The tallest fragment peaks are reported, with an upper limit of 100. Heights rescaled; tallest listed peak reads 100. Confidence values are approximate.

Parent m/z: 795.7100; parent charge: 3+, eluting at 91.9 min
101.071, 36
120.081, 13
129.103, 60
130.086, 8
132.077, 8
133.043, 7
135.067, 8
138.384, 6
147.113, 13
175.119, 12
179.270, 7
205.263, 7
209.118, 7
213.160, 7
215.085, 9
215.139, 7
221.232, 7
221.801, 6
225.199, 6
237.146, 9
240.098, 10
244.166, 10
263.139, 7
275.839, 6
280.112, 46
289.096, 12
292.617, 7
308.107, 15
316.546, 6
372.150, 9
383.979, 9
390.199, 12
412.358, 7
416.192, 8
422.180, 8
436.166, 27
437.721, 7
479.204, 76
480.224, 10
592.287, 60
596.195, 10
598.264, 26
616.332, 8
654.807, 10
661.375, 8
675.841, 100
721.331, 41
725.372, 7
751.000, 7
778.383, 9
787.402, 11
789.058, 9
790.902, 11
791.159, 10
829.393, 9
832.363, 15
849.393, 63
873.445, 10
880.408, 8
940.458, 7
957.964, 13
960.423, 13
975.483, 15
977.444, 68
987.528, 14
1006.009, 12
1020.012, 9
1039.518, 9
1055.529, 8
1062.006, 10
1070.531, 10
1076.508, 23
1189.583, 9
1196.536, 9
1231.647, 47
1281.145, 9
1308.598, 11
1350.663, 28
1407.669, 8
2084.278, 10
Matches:
1. C[Carbamidomethyl]FQC[Carbamidomethyl]QTKLELVQQELGSC[Carbamidomethyl]R as its M+1 isotope (prob. 90%)
Modifications: carbamidomethylation on C1, carbamidomethylation on C4 and carbamidomethylation on C18; Monoisotopic mass: 2383.1083 Da; Share of listed intensity explained: 48%; Stretches of unproven order: C1-F2, Q5-E9, S17-C18
Peak labels: 175.119 is y1; 422.180 is y3; 479.204 is y4; 592.287 is y5; 721.331 is y6; 849.393 is y7; 977.444 is y8; 1076.508 is y9; 1189.583 is y10; 308.107 is b2; 436.166 is b3; 596.195 is b4; 598.264 is b9++; 1308.598 is b10; 654.807 is b10++; 1407.669 is b11; 832.363 is y7-NH3; 416.192 is y7-H2O++; 960.423 is y8-NH3; 480.224 is y8-H2O++; 133.043 is a1; 280.112 is a2; 213.160 is internal LV; 289.096 is internal QC[Carbamidomethyl]; 101.071 is imm(Q); 120.081 is imm(F)

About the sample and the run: The sample originates from Homo sapiens. Conditions of this sample: strain: K562; material: cytoplasmic fraction; extract: total protein; method: nanoLC-MS/MS Q Exactive Plus, data-dependent; fraction: unfractionated. The protein sample was treated with trypsin for digestion. Method used for fragmentation: HCD.